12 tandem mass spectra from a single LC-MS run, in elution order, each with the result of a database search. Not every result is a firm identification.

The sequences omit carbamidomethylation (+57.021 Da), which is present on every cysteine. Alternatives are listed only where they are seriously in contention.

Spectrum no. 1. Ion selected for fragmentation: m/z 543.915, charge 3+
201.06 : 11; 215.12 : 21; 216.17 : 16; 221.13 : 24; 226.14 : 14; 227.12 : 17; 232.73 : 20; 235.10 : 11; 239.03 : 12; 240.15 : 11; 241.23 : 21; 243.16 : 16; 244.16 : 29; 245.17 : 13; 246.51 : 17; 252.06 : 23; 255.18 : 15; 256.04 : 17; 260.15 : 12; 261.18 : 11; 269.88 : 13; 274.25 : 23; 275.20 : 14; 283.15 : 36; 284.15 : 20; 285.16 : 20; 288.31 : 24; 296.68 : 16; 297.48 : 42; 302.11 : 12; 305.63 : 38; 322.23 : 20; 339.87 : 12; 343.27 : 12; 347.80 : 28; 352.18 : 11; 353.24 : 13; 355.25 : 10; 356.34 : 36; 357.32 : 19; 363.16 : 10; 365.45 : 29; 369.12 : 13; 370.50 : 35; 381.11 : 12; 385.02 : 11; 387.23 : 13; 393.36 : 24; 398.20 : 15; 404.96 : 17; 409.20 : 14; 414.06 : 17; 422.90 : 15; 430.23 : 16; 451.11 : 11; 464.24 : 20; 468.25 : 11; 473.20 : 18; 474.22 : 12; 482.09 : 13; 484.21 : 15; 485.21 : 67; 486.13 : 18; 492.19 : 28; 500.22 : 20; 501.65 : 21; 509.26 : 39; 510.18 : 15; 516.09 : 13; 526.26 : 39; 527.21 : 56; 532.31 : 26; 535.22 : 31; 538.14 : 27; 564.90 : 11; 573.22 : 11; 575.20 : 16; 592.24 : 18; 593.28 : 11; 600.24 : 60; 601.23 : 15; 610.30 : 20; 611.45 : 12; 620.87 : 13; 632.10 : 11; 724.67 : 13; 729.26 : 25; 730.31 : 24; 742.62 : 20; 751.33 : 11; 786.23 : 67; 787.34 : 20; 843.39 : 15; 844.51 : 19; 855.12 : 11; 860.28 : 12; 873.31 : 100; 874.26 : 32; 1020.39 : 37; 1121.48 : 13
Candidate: KENHTFSGEDYFR, 99%
Bonds covered: 9 of 12 | Taxon: Bacillus subtilis | Order not shown by the fragments: E2-H4, F12-R13
Assignments: 255.18 = b4++; 305.63 = b5++; 322.23 = y2; 422.90 = b7++; 451.11 = b8++; 485.21 = y3; 486.13 = y3 isotope; 492.19 = b4-NH3; 509.26 = b4; 510.18 = b4 isotope; 573.22 = b10++; 592.24 = b5-H2O; 600.24 = y4; 601.23 = y4 isotope; 610.30 = b5; 729.26 = y5; 751.33 = y12++; 786.23 = y6; 787.34 = y6 isotope; 873.31 = y7; 874.26 = y7 isotope; 1020.39 = y8; 1121.48 = y9

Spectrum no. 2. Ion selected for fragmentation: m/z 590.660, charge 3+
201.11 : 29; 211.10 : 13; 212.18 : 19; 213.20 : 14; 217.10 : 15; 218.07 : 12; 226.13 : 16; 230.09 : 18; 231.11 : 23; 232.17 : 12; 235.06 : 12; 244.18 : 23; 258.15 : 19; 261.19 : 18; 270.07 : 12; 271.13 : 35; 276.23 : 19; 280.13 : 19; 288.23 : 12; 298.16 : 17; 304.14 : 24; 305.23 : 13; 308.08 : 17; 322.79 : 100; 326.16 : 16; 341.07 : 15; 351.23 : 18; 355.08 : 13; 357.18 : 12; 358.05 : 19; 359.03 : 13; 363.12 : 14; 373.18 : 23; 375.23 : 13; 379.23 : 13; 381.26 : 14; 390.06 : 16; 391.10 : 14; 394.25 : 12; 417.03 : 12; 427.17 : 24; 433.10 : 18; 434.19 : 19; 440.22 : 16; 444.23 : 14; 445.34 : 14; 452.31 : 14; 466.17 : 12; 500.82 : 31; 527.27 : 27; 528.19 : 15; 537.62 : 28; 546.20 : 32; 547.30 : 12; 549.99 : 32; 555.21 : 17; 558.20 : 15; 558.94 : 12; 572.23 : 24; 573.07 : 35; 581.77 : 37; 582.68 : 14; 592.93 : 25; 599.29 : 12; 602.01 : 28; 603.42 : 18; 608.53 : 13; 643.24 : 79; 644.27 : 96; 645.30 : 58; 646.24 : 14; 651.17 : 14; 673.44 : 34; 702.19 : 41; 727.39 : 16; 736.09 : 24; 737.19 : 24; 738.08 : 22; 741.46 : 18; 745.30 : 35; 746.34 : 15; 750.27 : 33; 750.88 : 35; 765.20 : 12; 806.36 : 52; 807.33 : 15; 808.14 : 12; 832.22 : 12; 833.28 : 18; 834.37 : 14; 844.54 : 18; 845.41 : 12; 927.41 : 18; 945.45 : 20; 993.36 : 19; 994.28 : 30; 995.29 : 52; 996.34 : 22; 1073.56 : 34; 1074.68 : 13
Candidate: VGNPTVEGATVTAK[Butyryl]VEK, 85%
Bonds covered: 11 of 16 | Taxon: Bacillus subtilis | Order not shown by the fragments: V1-N3, G8-A9, V15-K17
Assignments: 271.13 = b3; 322.79 = y5++; 358.05 = y3-NH3; 375.23 = y3; 500.82 = y14+++; 573.07 = y4; 599.29 = b13++; 602.01 = y11++; 644.27 = y5; 651.17 = y12++; 702.19 = y13++; 745.30 = y6; 746.34 = y6 isotope; 750.88 = y14++; 844.54 = y7; 845.41 = y7 isotope; 945.45 = y8; 1073.56 = y10; 1074.68 = y10 isotope

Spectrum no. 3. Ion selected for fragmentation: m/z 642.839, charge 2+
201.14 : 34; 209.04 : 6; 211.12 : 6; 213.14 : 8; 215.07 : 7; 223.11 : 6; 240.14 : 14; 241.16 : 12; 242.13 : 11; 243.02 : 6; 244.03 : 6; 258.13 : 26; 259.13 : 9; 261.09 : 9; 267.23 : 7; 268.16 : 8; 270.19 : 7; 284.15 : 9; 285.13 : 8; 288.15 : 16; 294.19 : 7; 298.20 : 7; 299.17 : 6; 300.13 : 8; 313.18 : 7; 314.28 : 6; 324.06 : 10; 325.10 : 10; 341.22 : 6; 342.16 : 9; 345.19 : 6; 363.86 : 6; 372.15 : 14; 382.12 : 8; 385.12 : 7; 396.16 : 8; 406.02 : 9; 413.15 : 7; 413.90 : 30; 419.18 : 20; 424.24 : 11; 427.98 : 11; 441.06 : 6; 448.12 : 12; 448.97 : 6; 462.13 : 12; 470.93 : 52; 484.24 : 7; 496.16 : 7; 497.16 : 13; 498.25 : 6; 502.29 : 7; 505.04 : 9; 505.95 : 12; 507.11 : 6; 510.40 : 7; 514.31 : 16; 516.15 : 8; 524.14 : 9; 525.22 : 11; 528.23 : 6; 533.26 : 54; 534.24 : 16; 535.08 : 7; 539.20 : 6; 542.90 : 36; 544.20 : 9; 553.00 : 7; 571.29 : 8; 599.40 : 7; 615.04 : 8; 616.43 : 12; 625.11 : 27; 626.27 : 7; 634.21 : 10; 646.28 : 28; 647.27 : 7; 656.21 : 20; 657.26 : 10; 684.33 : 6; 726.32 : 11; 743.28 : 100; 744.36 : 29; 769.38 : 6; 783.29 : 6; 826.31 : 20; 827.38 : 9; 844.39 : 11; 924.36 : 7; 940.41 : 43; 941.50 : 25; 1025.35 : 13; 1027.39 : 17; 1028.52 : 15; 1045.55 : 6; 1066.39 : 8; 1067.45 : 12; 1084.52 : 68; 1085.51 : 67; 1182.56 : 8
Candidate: SLGSNT[Dehydrated]PINMIR, 60%; or SLGS[Dehydrated]NTPINMIR, 20%
Too few site-determining ions to place the modification firmly.
Taxon: Bacillus subtilis
Assignments (best match): 201.14 = b2; 240.14 = b3-H2O; 258.13 = b3; 270.19 = y2-H2O; 288.15 = y2; 345.19 = b4; 372.15 = y6++; 413.90 = y7++; 419.18 = y3; 441.06 = b5-H2O; 470.93 = y8++; 514.31 = y9++; 524.14 = b6-H2O; 525.22 = b6-NH3; 533.26 = y4; 534.24 = y4 isotope; 542.90 = y10++; 599.40 = y11++; 646.28 = y5; 647.27 = y5 isotope; 726.32 = y6-NH3; 743.28 = y6; 744.36 = y6 isotope; 826.31 = y7; 827.38 = y7 isotope; 940.41 = y8; 941.50 = y8 isotope; 1027.39 = y9; 1067.45 = y10-NH3; 1084.52 = y10

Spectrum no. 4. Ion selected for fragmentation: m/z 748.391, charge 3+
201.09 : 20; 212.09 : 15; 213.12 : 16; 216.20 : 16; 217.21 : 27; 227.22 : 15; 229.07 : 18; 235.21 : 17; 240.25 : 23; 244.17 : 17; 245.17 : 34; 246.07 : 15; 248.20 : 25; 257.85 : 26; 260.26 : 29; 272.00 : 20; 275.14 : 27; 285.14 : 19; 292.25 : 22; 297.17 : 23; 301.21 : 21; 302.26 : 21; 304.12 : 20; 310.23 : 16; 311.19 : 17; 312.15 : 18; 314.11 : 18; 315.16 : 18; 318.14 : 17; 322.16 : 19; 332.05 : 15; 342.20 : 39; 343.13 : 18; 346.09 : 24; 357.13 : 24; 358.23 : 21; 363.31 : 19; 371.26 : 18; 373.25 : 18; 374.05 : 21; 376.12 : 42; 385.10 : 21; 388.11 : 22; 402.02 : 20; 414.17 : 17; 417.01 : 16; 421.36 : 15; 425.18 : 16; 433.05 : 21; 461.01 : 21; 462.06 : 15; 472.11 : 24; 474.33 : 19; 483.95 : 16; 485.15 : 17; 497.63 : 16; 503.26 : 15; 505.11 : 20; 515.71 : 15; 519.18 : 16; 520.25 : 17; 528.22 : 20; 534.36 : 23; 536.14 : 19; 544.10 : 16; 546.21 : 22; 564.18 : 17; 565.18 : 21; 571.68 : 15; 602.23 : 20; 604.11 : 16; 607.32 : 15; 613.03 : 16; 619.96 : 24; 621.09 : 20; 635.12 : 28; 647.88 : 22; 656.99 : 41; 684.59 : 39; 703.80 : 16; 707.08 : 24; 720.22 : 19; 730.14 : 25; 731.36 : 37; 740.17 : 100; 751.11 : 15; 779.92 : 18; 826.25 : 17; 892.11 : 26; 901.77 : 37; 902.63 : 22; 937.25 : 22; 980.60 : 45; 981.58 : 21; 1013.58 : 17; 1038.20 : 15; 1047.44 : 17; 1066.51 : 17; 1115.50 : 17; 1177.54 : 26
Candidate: LAVSAGADFVKTSTGFSTGGATK[Butyryl], 65%; or LAVSAGADFVK[Butyryl]TSTGFSTGGATK, 20%
Too few site-determining ions to place the modification firmly.
Taxon: Bacillus subtilis
Assignments (best match): 217.21 = y1; 318.14 = y2; 371.26 = b4; 503.26 = y5; 656.99 = y13++; 779.92 = y15++; 901.77 = y18++; 937.25 = y19++; 980.60 = y20++

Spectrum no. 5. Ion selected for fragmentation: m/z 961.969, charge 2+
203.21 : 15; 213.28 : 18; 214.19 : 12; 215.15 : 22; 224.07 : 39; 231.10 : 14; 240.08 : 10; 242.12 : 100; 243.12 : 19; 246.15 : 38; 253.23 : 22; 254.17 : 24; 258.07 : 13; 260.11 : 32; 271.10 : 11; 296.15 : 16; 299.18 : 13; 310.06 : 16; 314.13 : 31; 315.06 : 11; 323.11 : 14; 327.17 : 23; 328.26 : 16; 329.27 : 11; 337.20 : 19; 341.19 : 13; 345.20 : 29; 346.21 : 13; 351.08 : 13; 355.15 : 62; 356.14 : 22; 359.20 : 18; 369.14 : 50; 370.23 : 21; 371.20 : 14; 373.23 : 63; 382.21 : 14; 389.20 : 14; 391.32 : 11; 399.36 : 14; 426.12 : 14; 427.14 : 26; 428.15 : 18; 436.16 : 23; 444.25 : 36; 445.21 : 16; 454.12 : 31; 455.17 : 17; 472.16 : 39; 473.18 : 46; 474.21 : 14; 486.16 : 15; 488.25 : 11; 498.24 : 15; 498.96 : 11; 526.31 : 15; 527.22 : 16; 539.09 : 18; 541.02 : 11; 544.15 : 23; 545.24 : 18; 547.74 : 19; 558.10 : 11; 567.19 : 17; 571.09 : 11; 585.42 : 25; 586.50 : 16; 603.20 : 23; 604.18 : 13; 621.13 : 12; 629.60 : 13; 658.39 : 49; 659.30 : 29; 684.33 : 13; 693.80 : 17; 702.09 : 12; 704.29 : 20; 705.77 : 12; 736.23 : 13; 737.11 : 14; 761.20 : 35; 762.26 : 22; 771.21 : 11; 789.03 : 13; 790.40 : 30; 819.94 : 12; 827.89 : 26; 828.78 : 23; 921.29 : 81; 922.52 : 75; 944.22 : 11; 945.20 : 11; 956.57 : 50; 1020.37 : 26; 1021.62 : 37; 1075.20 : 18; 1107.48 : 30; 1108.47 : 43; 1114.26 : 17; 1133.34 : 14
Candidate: GTTLVMVNSVCGCAGGIAR, 99%
Bonds covered: 13 of 18 | Taxon: Bacillus subtilis | Order not shown by the fragments: G1-T3, V7-N8, A18-R19
Assignments: 242.12 = b3-H2O; 246.15 = y2; 260.11 = b3; 341.19 = y3-H2O; 345.20 = a4; 355.15 = b4-H2O; 356.14 = b4-H2O isotope; 359.20 = y3; 373.23 = b4; 444.25 = a5; 454.12 = b5-H2O; 472.16 = b5; 473.18 = y5; 474.21 = y5 isotope; 526.31 = y6-H2O; 544.15 = y6; 603.20 = b6; 684.33 = b7-H2O; 704.29 = y7; 761.20 = y8; 921.29 = y9; 1020.37 = y10; 1107.48 = y11

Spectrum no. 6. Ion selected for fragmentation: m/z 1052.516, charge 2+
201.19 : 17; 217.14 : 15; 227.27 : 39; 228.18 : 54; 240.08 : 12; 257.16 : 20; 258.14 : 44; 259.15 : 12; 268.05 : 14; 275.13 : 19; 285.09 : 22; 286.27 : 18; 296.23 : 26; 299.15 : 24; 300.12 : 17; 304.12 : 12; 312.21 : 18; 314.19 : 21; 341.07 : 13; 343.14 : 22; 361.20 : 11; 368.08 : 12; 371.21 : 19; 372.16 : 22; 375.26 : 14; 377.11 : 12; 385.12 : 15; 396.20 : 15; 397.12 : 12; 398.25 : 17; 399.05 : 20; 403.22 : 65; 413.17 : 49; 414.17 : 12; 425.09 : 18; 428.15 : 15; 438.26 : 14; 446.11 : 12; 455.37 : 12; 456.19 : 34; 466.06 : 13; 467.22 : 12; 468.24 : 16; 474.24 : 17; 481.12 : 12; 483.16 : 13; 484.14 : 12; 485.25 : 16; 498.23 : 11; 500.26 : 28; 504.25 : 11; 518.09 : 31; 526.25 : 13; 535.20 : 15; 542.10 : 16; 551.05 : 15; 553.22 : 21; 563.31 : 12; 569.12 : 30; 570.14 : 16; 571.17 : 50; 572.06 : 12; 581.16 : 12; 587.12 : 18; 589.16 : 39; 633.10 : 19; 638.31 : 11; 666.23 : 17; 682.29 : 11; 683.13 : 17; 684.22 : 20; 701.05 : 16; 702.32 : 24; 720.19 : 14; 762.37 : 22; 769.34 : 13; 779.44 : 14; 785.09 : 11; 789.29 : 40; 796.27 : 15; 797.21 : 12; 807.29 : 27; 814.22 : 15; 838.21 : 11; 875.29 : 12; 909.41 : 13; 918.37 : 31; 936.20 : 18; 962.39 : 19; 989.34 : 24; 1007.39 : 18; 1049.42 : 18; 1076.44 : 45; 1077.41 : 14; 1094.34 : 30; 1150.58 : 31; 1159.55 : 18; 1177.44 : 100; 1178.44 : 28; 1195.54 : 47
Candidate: unassigned

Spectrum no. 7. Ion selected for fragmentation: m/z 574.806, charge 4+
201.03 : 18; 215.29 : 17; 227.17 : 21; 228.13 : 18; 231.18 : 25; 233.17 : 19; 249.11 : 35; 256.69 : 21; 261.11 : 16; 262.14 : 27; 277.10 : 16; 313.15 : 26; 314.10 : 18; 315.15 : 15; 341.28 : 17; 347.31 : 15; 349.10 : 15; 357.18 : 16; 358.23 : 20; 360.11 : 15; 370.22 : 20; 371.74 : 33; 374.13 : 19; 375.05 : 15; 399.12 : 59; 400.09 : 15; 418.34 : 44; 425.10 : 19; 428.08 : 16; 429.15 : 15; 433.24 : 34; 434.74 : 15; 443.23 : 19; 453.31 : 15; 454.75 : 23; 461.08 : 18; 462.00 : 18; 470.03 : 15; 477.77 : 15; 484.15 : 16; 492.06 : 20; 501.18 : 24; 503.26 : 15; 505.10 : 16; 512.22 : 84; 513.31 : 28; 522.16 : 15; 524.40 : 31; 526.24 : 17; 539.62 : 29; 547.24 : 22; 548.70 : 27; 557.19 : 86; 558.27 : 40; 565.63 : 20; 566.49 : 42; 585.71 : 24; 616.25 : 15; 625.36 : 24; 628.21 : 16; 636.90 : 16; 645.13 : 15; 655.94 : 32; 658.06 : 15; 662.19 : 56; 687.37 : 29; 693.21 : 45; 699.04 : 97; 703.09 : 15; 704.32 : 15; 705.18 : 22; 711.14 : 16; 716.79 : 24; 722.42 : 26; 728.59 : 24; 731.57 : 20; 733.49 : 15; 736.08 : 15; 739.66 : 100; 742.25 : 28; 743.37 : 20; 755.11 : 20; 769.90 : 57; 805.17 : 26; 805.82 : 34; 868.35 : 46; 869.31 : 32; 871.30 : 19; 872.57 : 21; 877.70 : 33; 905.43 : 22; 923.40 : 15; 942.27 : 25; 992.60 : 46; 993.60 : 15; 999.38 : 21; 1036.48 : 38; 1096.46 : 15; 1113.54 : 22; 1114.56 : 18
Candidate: no reliable match

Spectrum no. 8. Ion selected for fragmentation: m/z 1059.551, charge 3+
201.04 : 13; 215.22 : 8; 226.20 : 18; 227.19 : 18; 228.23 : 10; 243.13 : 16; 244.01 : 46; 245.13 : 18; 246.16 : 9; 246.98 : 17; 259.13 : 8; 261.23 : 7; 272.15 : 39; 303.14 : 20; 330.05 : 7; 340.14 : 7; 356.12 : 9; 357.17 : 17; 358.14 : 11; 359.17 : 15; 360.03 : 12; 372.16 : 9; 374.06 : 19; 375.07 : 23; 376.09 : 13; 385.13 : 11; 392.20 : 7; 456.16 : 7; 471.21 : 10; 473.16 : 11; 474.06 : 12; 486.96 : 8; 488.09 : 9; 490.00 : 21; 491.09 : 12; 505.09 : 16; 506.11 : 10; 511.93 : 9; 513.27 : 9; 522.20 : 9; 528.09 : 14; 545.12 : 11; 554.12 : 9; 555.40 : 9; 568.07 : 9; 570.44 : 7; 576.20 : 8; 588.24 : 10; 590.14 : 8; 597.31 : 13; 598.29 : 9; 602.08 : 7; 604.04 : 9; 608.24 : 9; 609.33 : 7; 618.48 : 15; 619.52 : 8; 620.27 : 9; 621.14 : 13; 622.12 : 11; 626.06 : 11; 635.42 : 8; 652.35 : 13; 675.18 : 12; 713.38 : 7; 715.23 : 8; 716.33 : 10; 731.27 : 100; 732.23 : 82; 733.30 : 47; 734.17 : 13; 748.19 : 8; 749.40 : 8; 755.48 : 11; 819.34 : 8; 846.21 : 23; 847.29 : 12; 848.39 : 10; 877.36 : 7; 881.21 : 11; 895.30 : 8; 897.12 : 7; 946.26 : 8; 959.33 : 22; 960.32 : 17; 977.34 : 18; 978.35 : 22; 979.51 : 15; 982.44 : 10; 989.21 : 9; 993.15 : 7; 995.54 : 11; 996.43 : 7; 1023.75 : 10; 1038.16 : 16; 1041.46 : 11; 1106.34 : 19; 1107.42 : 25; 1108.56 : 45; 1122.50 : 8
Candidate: EAALKLELLTEEQFNEMVKPEDM[Oxidation]VKPK picked at isotope +1, 95%
Bonds covered: 8 of 26 | Taxon: Bacillus subtilis | Order not shown by the fragments: E1-A2, L6-M17, V18-K19, P20-M23, K25-K27
Assignments: 201.04 = b2; 244.01 = y2 or a3; 272.15 = b3; 372.16 = y3; 385.13 = b4; 471.21 = y4; 513.27 = b5; 608.24 = b6-H2O; 715.23 = y6-H2O; 959.33 = y8; 960.32 = y8 isotope; 995.54 = b17++

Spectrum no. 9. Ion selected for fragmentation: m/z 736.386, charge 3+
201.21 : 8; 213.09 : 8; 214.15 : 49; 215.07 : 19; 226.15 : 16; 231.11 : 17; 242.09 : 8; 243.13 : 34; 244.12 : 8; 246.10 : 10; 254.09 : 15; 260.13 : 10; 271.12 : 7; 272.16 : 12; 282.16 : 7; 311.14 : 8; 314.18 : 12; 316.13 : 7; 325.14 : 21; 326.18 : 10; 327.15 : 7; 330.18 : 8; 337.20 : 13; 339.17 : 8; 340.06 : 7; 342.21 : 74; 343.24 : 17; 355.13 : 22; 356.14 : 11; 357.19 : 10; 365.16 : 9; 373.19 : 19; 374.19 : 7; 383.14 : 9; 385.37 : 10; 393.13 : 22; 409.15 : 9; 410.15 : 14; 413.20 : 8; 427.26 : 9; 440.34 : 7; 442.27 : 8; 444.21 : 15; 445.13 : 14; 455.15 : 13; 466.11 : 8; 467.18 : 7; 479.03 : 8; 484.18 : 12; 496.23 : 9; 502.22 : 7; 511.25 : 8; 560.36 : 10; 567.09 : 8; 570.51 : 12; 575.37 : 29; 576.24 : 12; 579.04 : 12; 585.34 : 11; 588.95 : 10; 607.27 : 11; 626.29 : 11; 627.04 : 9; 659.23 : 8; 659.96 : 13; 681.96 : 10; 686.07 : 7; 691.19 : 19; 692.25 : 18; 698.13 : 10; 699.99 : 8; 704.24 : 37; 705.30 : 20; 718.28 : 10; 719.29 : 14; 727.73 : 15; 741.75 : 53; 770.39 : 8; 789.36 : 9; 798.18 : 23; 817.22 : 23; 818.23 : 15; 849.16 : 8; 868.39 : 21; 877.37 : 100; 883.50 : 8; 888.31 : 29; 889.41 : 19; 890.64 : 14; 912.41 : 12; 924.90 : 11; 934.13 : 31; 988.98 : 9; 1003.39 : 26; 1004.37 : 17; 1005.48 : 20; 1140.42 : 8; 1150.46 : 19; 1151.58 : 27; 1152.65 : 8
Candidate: VNQIGTLTETFDAIEMAK[Butyryl]R, 55%
Assignments: 214.15 = b2; 342.21 = b3; 355.13 = y2-H2O; 373.19 = y2; 444.21 = y3; 455.15 = b4; 479.03 = b9++; 502.22 = y8++; 626.29 = y10++; 704.24 = y5; 705.30 = y5 isotope; 741.75 = y12++; 817.22 = y6 or b15++; 877.37 = y15++; 888.31 = y7; 889.41 = y7 isotope; 1003.39 = y8; 1004.37 = y8 isotope; 1150.46 = y9

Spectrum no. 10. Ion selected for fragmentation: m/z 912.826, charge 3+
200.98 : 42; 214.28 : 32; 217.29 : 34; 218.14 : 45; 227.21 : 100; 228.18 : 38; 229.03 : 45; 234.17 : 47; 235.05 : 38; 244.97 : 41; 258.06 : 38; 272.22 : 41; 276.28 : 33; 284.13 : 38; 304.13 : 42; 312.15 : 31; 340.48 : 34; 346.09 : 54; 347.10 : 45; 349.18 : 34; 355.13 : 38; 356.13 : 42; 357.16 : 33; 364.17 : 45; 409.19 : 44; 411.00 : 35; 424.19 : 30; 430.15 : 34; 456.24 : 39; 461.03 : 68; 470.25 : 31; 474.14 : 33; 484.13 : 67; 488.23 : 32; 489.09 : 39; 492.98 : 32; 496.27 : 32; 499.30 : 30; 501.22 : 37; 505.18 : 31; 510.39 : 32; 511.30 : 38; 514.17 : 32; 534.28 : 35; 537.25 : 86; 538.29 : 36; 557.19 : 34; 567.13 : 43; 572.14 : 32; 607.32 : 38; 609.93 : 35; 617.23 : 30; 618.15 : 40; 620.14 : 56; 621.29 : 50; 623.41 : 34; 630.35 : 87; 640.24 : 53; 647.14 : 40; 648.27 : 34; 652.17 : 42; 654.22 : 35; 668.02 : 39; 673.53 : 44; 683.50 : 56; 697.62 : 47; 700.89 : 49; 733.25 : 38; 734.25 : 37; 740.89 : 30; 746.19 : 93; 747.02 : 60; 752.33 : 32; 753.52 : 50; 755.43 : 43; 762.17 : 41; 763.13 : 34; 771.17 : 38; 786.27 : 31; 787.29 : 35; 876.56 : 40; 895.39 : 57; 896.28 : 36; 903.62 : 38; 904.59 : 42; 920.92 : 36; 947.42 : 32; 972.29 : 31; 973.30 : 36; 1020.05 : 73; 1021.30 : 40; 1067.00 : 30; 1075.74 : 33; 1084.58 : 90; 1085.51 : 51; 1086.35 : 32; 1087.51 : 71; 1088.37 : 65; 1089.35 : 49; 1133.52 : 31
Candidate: GPLAGPVVASAVILPEECEILGLTDSK picked at isotope +1, 65%
Assignments: 234.17 = y2; 349.18 = y3; 567.13 = b13++; 623.41 = b14++; 733.25 = y7; 746.19 = y13++

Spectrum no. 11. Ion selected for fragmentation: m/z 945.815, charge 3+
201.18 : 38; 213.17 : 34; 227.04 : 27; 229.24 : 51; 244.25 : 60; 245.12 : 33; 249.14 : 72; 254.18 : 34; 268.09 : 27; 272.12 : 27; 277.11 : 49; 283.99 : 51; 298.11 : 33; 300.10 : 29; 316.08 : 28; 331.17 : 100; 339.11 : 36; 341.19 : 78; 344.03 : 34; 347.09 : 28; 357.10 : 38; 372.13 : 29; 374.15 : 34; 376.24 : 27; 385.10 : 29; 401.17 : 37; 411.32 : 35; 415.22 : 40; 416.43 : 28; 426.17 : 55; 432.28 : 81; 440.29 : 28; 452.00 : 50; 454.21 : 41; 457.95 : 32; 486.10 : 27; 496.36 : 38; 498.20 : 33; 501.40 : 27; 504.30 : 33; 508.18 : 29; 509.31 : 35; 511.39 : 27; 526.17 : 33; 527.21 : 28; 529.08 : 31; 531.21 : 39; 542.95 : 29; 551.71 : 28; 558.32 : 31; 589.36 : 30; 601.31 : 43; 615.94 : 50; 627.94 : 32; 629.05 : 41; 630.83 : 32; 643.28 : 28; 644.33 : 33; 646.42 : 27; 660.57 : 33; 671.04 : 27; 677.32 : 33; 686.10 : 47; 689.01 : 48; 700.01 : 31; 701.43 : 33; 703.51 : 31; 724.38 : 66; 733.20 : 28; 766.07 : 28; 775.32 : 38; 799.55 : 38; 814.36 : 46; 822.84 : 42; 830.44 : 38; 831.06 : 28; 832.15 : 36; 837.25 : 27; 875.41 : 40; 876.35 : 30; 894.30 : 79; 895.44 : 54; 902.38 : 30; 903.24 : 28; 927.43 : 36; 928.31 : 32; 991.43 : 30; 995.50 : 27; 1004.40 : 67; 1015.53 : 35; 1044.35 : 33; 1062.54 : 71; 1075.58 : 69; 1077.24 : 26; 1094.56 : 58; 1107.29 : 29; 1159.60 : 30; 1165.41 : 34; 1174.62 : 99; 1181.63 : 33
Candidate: LYPADSAFEIALSGAYASIGLYETPSK picked at isotope +1, 90%
Bonds covered: 8 of 26 | Taxon: Bacillus subtilis | Order not shown by the fragments: L1-Y2, A4-L12, S13-A17, S18-I19, G20-L21, Y22-E23, P25-K27
Assignments: 249.14 = a2; 277.11 = b2; 331.17 = y3; 374.15 = b3; 432.28 = y4; 646.42 = b12++; 724.38 = y6; 894.30 = y8; 895.44 = y8 isotope; 1094.56 = y10

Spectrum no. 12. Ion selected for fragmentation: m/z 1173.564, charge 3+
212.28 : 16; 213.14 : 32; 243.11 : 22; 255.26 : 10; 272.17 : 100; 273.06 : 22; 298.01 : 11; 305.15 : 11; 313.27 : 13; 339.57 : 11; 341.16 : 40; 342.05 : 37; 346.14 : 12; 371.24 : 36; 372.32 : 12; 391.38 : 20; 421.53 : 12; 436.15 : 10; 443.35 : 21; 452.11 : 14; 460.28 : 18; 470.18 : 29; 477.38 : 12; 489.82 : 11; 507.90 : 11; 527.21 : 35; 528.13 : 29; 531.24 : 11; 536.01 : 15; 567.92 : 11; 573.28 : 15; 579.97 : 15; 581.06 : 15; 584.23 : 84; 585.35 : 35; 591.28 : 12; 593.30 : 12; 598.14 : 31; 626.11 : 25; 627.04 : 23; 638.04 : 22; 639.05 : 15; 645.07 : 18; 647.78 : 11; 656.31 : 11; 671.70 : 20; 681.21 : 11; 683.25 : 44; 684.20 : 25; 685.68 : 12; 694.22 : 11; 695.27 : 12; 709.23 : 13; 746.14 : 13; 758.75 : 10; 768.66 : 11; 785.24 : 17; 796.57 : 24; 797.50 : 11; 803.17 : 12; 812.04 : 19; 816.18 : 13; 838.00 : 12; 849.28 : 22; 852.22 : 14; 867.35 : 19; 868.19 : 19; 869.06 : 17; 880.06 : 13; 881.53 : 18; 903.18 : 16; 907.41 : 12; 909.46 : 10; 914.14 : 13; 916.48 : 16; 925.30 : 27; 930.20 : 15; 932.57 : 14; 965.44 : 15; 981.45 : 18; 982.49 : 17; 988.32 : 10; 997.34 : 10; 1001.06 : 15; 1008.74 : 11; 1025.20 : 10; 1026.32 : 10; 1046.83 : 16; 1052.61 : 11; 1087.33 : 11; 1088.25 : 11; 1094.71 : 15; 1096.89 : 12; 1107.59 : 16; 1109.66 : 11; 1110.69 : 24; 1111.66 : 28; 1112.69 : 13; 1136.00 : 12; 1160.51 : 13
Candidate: GQFGHVWIEFEPNEEGAGFEFEN[Deamidated]AIVGGVVPR, 55%; or GQFGHVWIEFEPN[Deamidated]EEGAGFEFENAIVGGVVPR, 25%; or GQ[Deamidated]FGHVWIEFEPNEEGAGFEFENAIVGGVVPR, 5%
Too few site-determining ions to place the modification firmly.
Taxon: Bacillus subtilis
Assignments (best match): 272.17 = y2; 371.24 = y3; 372.32 = y3 isotope; 470.18 = y4; 527.21 = y5 or b5; 584.23 = y6; 585.35 = y6 isotope; 626.11 = b6; 683.25 = y7; 684.20 = y7 isotope; 796.57 = y8 or y15++; 867.35 = y9; 925.30 = b8 or y18++

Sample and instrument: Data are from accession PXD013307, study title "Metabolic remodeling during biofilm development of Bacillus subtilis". Material from Bacillus subtilis subsp. subtilis NCIB 3610 = ATCC 6051 = DSM 10 was analysed. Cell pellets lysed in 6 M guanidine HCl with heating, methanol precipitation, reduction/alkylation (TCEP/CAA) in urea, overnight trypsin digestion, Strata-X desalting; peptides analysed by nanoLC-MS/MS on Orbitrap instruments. Experimental condition: strain: NCIB 3610; material: pellicle biofilm cells; time: 28 h. The digesting enzyme was trypsin. Precursor fragmentation: HCD. Fragments were measured at unit resolution, so match them within 0.5 m/z.